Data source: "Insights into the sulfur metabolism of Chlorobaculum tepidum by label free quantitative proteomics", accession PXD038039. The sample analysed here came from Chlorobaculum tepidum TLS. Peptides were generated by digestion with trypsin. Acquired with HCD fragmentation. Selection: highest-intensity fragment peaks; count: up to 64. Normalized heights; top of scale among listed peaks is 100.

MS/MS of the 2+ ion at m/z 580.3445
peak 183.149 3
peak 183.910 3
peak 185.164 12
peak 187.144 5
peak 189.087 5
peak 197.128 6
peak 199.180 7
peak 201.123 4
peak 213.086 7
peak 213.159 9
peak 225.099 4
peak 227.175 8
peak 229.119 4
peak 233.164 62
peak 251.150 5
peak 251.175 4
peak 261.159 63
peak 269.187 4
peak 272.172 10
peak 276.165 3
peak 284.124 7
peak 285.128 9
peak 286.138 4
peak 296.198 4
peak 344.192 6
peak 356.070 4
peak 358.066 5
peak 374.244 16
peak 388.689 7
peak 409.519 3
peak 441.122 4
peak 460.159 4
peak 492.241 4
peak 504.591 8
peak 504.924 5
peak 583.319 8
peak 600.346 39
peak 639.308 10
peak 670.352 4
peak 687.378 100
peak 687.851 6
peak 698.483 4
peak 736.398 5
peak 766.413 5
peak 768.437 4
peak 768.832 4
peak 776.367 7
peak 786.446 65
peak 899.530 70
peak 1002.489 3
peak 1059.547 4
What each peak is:
185.16 LV-CO internal
199.18 LL-CO internal
213.16 LV internal
227.18 LL internal
233.16 a2+
261.16 b2+
276.17 y2+
344.19 y6++
374.24 b3+
583.32 y5-NH3+
600.35 y5+
670.35 y6-NH3+
687.38 y6+
768.44 y7-H2O+
786.45 y7+
899.53 y8+
Proposed sequence: FLLVSPINTR
Estimated confidence: 99%
Modifications: none
Molecular formula: C54H90N14O14
Intensity explained: 73%
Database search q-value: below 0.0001
Order taken from the database: F1-L2, P6-N8, T9-R10